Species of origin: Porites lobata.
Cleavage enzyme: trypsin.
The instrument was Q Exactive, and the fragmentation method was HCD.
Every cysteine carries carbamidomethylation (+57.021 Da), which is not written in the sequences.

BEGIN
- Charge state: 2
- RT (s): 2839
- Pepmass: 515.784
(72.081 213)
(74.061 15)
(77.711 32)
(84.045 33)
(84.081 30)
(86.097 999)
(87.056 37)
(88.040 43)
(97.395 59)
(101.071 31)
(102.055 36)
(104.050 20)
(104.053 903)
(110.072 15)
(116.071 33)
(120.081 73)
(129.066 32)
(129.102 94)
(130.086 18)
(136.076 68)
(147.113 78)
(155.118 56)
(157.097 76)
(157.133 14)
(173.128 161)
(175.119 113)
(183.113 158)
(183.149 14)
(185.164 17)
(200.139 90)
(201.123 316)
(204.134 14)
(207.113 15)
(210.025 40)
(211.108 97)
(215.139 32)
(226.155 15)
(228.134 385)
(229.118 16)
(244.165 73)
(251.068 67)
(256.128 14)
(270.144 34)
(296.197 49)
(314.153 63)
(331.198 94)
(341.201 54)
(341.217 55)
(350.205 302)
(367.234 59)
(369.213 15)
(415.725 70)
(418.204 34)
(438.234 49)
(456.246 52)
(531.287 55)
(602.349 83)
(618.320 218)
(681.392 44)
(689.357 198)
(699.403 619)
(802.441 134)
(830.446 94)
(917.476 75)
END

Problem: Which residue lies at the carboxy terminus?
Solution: Lysine (K).

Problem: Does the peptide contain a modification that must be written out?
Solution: Nope.

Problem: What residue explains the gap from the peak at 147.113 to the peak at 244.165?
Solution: Gap of 97.052 observed, consistent with residue mass 97.053 for proline (P).

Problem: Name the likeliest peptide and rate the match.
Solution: LSMPGTLSPK (almost certain)

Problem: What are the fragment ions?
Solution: imm. T at 74.06; imm. K-NH3 at 84.08; imm. L/I at 86.10; imm. M at 104.05; y(1)-H2O at 129.10; y(1)-NH3 at 130.09; y(1) at 147.11; a(2) at 173.13; b(2)-H2O at 183.11; b(2) at 201.12; internal-TL at 215.14; y(2)-H2O at 226.16; y(2) at 244.17; internal-PGT at 256.13; b(3)-H2O at 314.15; y(3) at 331.20; y(7)-H2O²⁺ at 341.20; y(7)²⁺ at 350.21; internal-PGTL at 369.21; y(8)²⁺ at 415.73; internal-PGTLS at 456.25; y(6) at 602.35; y(7)-H2O at 681.39; y(7) at 699.40; y(8) at 830.45; y(9) at 917.48